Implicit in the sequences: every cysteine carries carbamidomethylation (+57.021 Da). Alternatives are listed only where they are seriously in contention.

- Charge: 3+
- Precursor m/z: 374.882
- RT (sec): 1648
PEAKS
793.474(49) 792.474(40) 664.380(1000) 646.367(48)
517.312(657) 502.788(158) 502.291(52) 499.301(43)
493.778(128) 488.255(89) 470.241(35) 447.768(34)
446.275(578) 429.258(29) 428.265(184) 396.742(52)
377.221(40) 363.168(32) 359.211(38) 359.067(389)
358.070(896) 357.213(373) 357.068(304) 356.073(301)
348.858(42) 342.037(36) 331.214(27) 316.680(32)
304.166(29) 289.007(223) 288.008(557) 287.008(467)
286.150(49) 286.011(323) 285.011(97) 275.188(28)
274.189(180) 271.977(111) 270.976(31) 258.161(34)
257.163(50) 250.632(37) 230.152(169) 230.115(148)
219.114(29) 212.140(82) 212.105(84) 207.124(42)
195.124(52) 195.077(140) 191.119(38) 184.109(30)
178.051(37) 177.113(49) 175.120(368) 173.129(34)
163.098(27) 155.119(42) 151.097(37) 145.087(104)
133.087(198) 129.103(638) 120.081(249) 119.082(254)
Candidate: TQTKFAATVR
Reliability: 0.99
Alternatives: none close
Modifications: none; Share of listed intensity explained: 35%; Observed mass: 1121.624 Da; Order not shown by the fragments: T1-Q2, A7-T8
Peak labels:
120.081 → imm. F
175.120 → y1
212.105 → b2-H2O
230.115 → b2
257.163 → y2-NH3
274.189 → y2
359.211 → TKF-H2O internal
377.221 → TKF internal
396.742 → y7++
428.265 → y4-H2O
446.275 → y4
499.301 → y5-H2O
502.291 → y9-H2O++
517.312 → y5
646.367 → y6-H2O
664.380 → y6
792.474 → y7

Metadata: Sample source (organism): Homo sapiens. The protease used was trypsin. The technique used to fragment the peptides was HCD.